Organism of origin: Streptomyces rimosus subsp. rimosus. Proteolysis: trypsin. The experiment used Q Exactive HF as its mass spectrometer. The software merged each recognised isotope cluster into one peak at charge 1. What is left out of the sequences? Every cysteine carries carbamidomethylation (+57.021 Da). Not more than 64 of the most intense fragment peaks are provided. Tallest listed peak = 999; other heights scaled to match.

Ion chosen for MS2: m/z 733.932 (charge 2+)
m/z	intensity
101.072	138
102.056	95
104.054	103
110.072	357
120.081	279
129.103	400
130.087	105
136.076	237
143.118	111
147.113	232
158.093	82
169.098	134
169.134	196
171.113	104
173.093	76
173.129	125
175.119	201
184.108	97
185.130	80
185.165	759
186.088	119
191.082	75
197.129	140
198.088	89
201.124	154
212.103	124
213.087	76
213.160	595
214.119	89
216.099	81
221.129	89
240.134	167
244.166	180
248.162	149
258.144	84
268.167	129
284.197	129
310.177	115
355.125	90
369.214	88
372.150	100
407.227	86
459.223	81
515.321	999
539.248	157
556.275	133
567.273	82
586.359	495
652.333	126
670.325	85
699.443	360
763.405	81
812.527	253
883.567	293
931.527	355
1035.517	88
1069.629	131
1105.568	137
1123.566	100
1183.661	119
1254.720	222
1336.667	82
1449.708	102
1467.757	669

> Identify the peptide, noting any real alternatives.
IVANGEALLAPAVTK (very high)

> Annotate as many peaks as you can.
y5 = 515.321; a2 = 185.165; b2 = 213.160; y6 = 586.359; y1-H2O = 129.103; y7 = 699.443; y9 = 883.567; y8 = 812.527; y1 = 147.113; y13 = 1254.720; internal-APA = 240.134; internal-VT = 201.124; y2 = 248.162; internal-AP = 169.098; y11 = 1069.629; internal-PAV = 268.167; b3 = 284.197; internal-VT-CO = 173.129; internal-AN = 186.088; internal-VA-CO = 143.118; y1-NH3 = 130.087; internal-VA = 171.113; internal-ANGE = 372.150; immonium E = 102.056; internal-PAVT = 369.214; internal-AN-CO = 158.093; internal-AL = 185.130

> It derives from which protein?
Transcriptional regulatory protein LiaR (liaR9, A0ABY3Z2W8), residues 117 to 131.

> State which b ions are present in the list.
b2 and b3.

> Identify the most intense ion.
mz=515.321; ion=y5; description=the last 5 residues (PAVTK), charge 1+

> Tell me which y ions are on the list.
y1, y2, y5, y6, y7, y8, y9, y11 and y13.